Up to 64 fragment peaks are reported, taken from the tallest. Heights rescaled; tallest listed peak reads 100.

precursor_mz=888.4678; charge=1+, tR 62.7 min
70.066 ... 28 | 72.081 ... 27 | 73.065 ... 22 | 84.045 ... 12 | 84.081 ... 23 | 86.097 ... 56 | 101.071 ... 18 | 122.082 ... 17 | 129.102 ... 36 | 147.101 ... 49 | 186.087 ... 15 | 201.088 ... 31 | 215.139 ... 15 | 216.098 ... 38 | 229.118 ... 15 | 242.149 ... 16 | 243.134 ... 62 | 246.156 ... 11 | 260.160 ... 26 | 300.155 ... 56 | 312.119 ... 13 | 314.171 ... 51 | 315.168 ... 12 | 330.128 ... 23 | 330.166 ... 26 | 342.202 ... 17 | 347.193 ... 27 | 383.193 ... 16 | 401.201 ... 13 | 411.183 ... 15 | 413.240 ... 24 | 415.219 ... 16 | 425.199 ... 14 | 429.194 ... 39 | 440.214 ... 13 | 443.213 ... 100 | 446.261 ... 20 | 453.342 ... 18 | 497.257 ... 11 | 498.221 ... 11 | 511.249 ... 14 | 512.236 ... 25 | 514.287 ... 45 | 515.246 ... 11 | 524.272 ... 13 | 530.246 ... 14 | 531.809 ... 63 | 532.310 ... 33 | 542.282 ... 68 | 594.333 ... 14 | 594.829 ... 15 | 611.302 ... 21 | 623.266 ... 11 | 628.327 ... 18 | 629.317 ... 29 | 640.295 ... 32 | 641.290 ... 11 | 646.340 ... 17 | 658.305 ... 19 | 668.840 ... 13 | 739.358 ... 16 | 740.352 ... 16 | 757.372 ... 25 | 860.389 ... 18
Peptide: LEAEVSQL
Estimated confidence: fairly confident, 90%
Next best: VDDLVSQL - doubtful, 10%
More than one sequence is compatible with the scan.
Modified residues: none; Chemical formula: C38H65N9O15; Calculated monoisotopic mass: 887.4600 Da; Explained intensity: 54%; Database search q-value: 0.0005; Source protein: Protein diaphanous homolog 1 (DIAPH1, O60610); Residues: 537-544; Organism: Homo sapiens; Precursor neutral mass: 887.461 Da
Peak labels (first sequence): 72.081 = Imm-V, 84.045 = Imm-E-H2O, 86.097 = Imm-L/I, 101.071 = Imm-Q, 215.139 = a2, 242.149 = y2-H2O, 243.134 = b2, 260.160 = y2, 300.155 = int(AEV), 312.119 = int(EAE-H2O), 314.171 = b3, 315.168 = int(VSQ), 330.128 = int(EAE), 347.193 = y3, 415.219 = a4, 425.199 = b4-H2O, 429.194 = int(EAEV), 443.213 = b4, 446.261 = y4, 514.287 = a5, 524.272 = b5-H2O, 542.282 = b5, 611.302 = b6-H2O, 628.327 = y6-H2O, 629.317 = b6, 646.340 = y6, 739.358 = b7-H2O, 740.352 = b7-NH3, 757.372 = b7

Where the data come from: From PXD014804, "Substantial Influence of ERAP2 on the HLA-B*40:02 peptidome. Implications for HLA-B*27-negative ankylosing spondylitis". The sample is from Homo sapiens. HLA class I peptides immunopurified from 1x10^9 cells with W6/32 antibody, eluted with 1% TFA, 5 kDa filtered; Reprosil C18-Aqua capillary column, 180 min 7-40% acetonitrile gradient, Q Exactive Plus data-dependent MS/MS. Recorded for this sample: strain: HMy2.C1R transfected with HLA-B*40:02; material: B lymphoblastoid cells; extract: HLA class I-bound peptides (W6/32 immunoaffinity, acid elution). The peptides were not produced by a protease digestion step. MS2 fragmentation method: HCD.